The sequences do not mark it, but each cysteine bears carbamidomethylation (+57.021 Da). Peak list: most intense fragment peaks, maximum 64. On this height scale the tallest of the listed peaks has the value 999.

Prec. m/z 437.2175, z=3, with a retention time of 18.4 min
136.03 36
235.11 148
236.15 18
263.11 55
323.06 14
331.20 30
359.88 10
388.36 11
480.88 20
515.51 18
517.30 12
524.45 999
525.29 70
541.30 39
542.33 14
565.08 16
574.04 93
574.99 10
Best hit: YVSDAEKENVR, probability 99%
Formula: C55H88N16O21; Mass error: -0.2 ppm; Cleavages seen: 2 of 10; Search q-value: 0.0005; Neutral mass: 1308.631 Da; Order not shown by the fragments: S3-R11
Fragment ions:
  524.45 y9++
  574.04 y10++
  263.11 b2+
  235.11 a2+

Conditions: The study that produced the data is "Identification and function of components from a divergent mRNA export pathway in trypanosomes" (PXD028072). Organism: Trypanosoma cruzi Dm28c. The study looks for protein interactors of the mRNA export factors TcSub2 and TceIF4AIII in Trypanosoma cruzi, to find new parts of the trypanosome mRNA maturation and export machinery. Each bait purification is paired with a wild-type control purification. Sample conditions: strain: Dm28c; treatment: pull-down bait TceIF4AIII. The protein sample was treated with trypsin for digestion. The mass spectrometer used for acquisition was LTQ Orbitrap XL ETD. Fragment m/z values are accurate only to about 0.5.